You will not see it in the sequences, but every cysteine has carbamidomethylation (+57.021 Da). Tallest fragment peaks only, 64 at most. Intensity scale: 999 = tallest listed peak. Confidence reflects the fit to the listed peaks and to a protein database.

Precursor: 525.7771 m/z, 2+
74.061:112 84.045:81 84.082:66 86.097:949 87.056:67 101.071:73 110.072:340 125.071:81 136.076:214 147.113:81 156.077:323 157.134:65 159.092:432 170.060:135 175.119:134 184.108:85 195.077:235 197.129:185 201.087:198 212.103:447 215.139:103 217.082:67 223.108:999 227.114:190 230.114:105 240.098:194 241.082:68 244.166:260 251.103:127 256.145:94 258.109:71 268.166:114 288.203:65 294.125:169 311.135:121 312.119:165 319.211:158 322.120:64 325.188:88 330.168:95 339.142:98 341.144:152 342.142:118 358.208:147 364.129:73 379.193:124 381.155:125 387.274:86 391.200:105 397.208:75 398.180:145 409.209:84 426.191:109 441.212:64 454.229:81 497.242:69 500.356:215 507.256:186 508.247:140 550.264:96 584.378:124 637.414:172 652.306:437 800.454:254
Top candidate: SYSELLNPK
Estimated probability: 0.99
Mods: none; Molecular formula: C47H75N11O16; Intensity explained: 33%; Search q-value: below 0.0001; Residues the ladder does not order: S1-Y2, S3-E4
Fragment ions: 223.108 is a2, 86.097 is imm. L/I, 244.166 is y2, 800.454 is y7, 136.076 is imm. Y, 358.208 is y3, 251.103 is b2, 584.378 is y5, 330.168 is internal-SEL, 325.188 is internal-LNP, 147.113 is y1, 84.045 is imm. E-H2O, 87.056 is imm. N, 84.082 is imm. K-NH3

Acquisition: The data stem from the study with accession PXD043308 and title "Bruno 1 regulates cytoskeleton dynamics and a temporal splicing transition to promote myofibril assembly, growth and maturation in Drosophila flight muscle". The origin of the sample is Drosophila melanogaster. The sample: material: flight muscle. Digest: trypsin. Data were collected with HCD fragmentation on Q Exactive HF.